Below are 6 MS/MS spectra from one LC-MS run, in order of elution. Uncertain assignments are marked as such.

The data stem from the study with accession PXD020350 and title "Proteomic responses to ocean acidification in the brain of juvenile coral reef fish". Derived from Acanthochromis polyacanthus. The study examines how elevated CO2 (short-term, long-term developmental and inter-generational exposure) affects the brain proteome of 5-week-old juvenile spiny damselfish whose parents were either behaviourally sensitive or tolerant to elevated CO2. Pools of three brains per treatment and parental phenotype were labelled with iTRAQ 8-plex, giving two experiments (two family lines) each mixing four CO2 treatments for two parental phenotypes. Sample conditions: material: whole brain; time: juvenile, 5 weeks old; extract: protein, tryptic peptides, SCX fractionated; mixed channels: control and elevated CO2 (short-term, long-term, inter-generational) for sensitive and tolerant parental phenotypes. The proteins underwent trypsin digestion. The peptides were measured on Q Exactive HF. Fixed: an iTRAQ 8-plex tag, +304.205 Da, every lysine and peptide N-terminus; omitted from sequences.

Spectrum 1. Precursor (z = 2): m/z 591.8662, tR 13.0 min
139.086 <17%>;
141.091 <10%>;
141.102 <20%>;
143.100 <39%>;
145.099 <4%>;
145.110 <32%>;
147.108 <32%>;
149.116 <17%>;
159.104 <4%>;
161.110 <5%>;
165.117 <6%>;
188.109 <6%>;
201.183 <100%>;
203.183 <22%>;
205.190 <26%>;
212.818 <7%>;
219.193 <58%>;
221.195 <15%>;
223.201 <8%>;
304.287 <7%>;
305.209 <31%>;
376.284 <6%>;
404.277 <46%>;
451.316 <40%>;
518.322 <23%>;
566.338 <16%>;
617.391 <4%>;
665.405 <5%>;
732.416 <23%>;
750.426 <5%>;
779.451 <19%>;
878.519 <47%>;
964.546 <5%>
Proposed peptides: unassigned

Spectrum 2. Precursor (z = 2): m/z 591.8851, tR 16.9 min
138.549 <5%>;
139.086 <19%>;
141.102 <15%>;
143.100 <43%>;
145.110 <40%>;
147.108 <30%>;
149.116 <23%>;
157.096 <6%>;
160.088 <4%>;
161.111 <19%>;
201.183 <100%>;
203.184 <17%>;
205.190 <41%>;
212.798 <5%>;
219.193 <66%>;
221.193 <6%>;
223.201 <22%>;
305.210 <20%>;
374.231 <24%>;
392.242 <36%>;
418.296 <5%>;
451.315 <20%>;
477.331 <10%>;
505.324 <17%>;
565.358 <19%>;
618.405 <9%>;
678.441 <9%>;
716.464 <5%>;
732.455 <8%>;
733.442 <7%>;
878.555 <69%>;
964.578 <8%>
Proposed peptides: no confident match

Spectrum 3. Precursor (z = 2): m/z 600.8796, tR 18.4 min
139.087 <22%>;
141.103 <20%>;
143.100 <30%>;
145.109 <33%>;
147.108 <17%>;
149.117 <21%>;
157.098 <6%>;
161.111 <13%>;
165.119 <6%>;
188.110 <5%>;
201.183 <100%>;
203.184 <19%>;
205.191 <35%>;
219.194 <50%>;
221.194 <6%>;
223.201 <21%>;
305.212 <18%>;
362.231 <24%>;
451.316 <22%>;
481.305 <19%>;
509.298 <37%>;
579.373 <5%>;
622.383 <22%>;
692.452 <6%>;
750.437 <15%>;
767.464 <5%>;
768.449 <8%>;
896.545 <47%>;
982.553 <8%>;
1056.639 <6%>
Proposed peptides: unidentified

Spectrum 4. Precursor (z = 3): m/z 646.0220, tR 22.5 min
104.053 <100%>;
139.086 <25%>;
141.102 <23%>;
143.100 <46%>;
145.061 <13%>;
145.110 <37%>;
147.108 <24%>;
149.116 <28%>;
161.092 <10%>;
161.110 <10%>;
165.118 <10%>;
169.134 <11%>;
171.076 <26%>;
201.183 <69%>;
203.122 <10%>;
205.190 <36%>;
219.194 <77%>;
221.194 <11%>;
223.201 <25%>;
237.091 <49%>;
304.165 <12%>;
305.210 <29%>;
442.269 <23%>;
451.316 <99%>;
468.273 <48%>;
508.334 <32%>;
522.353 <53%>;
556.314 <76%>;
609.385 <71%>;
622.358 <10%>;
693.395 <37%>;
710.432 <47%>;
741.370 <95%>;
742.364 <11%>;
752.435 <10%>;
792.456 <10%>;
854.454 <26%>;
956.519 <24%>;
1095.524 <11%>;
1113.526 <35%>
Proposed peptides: unassigned

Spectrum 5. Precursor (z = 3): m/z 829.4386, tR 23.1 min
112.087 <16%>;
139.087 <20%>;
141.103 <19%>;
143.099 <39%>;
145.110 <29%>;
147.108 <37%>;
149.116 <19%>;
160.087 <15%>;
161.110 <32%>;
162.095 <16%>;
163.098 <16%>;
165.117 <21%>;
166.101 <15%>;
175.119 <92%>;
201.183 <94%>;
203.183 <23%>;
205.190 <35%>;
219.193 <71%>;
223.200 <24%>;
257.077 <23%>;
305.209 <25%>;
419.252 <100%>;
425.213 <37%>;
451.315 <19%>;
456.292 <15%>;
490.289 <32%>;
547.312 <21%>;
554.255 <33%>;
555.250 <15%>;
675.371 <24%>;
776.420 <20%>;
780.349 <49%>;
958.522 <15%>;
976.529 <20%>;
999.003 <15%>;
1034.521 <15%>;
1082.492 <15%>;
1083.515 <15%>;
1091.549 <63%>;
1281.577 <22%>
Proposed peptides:
* NAGQTVTIVAQYRPEEYSR - 99%
Error: +2.9 ppm
Explained intensity: 45%
Bond coverage: 10 of 18
Identified fragments: 112.087 imm R-NH3; 175.119 y1; 305.209 tag ion; 419.252 b1; 425.213 y3; 490.289 b2; 547.312 b3; 554.255 y4; 675.371 b4; 776.420 b5; 780.349 y6; 958.522 b7-H2O; 976.529 b7; 999.003 y17++; 1034.521 y18++; 1082.492 y8-NH3; 1281.577 y10-NH3

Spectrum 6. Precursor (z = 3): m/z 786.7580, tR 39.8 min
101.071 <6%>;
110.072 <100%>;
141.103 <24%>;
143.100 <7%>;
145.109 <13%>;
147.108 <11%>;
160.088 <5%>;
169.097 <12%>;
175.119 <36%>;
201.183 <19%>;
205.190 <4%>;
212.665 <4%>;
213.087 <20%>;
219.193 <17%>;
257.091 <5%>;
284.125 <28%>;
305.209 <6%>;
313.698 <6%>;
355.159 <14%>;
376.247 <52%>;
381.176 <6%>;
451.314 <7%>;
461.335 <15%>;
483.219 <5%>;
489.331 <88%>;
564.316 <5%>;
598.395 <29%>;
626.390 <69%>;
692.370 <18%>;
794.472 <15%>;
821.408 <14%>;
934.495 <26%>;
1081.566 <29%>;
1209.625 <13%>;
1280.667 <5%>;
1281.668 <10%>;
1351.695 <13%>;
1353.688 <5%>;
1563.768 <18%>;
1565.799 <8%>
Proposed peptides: unknown
Seems to contain ions of: ALHPAPDAAQFLEQFLER (3+), giving 175.119 y1; 489.331 b2; 564.316 y4; 626.390 b3; 692.370 y5; 934.495 y7; 1081.566 y8; 1209.625 y9; 1280.667 y10; 1351.695 y11